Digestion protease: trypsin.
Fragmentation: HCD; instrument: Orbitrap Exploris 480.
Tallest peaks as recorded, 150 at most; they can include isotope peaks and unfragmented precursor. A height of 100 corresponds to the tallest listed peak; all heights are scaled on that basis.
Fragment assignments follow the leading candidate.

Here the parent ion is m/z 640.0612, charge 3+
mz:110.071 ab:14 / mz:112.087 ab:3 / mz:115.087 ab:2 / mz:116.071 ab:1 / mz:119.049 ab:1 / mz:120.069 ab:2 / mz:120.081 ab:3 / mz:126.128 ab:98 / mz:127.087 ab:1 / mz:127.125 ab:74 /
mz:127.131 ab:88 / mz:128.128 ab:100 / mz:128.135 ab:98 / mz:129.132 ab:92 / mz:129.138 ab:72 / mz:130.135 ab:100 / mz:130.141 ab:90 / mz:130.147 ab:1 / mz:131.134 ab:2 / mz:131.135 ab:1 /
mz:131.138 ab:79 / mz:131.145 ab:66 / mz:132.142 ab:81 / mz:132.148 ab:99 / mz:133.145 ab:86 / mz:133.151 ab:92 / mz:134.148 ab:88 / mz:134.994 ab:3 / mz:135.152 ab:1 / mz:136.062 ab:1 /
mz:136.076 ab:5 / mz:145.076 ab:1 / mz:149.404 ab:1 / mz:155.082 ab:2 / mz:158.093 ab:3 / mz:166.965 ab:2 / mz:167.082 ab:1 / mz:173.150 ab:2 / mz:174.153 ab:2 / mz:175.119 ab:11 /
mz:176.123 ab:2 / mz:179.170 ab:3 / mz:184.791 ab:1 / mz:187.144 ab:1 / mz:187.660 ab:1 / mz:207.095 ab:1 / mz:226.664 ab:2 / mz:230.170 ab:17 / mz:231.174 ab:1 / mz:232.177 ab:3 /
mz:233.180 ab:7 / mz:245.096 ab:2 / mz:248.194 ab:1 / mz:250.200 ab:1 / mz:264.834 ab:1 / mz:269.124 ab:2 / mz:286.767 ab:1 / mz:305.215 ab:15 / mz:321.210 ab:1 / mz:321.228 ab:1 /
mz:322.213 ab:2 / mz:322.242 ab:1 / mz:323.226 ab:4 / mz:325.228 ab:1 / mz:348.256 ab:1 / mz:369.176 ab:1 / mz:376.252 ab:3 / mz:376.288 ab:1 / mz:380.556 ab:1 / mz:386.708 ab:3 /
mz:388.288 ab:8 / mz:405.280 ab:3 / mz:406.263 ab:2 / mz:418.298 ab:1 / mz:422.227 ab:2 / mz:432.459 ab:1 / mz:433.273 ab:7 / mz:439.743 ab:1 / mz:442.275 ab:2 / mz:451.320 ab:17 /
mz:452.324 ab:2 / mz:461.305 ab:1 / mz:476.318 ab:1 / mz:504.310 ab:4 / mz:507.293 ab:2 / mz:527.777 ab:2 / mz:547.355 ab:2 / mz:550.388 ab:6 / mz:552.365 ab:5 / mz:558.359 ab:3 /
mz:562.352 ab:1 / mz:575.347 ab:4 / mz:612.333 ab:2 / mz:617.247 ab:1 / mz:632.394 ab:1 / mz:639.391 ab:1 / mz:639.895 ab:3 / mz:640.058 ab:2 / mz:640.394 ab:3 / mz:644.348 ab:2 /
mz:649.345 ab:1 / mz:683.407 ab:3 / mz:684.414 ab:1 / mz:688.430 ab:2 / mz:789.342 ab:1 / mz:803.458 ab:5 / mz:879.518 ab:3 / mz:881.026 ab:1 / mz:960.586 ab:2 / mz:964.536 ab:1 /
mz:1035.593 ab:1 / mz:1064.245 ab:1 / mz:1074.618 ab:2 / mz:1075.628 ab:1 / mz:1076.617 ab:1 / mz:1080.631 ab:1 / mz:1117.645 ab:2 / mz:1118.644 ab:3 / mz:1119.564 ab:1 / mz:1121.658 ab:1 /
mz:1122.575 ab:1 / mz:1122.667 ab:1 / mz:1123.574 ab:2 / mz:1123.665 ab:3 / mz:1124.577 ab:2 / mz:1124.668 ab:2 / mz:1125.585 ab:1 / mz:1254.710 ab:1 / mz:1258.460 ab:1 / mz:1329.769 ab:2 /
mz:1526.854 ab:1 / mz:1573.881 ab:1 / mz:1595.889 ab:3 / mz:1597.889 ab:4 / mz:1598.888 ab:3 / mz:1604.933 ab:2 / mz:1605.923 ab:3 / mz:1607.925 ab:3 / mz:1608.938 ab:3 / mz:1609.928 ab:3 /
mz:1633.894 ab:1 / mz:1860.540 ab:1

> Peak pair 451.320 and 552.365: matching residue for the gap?
The observed gap, 101.045, agrees with the residue mass of threonine (T), 101.048.

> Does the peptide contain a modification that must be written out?
Yes, report a TMTpro tag on the N-terminus, a TMTpro tag on K6 and a TMTpro tag on K9.

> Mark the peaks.
ion	m/z
y1 +K[+304.2071]	451.320
y2 +T	552.365
y3 +M	683.407
y4 2+ +K[+304.2071]	558.359
b1 +[+304.2071]-Q	433.273
b2 +A	504.310
b3 +A	575.347
b4 +I	688.430
b5 +D	803.458
a1	405.280
a2	476.318
a3	547.355
p 3+	640.058
intact tag	305.215
reporter	126.128
reporter	127.125
reporter	127.131
reporter	128.128
reporter	128.135
reporter	129.132
reporter	129.138
reporter	130.135
reporter	130.141
reporter	130.147
reporter	131.134
reporter	131.135
reporter	131.138
reporter	131.145
reporter	132.142
reporter	132.148
reporter	133.145
reporter	133.151
reporter	134.148
reporter	135.152
y1 isotope	452.324
p 3+ isotope	640.394
y3 isotope	684.414

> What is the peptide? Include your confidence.
  [+304.2071]-QAAIDK[+304.2071]MTK[+304.2071] | almost certain, 99%

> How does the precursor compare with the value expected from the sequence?
Calculated m/z: 640.0586; error: +4.1 ppm.

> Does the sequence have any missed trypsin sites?
Number missed: 1, directly after K6.

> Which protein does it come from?
Selenocysteine-specific elongation factor (EEFSEC, P57772), residues 157 to 165.

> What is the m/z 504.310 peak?
The ion b2 gives the peak at m/z 504.310; it corresponds to the first 2 residues (QA), charge 1+.